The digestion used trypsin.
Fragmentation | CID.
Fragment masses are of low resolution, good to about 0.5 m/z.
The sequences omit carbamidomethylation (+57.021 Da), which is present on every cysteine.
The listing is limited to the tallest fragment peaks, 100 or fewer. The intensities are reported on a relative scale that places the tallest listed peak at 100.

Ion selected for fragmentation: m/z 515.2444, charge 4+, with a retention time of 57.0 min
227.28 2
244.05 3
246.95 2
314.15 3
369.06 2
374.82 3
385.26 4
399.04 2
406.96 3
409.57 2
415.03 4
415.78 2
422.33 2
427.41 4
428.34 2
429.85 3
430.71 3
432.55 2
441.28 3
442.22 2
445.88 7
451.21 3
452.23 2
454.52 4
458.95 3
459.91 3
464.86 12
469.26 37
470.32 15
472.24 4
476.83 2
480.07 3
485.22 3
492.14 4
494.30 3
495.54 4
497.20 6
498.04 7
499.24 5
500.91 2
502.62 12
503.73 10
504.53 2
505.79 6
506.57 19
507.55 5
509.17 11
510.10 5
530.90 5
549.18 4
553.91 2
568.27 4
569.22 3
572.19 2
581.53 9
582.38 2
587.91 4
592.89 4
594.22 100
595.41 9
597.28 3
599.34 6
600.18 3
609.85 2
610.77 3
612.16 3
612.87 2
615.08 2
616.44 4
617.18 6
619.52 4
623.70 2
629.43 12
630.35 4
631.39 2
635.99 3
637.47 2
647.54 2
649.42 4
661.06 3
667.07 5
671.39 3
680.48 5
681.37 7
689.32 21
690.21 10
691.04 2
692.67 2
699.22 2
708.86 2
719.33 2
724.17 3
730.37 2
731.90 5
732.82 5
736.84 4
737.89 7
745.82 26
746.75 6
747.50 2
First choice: CDFEDCHWLNIVPKPK (prob. 98%)
Modified residues: only the fixed ones
Chemical formula: C92H136N24O26S2
Cleavages seen: 4 of 15
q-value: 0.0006
Stretches of unproven order: C1-D5, C6-N10, P13-K16
Annotated peaks: 464.86 [y11+++], 469.26 [y4], 470.32 [y4 iso1], 689.32 [b10++], 745.82 [b11++]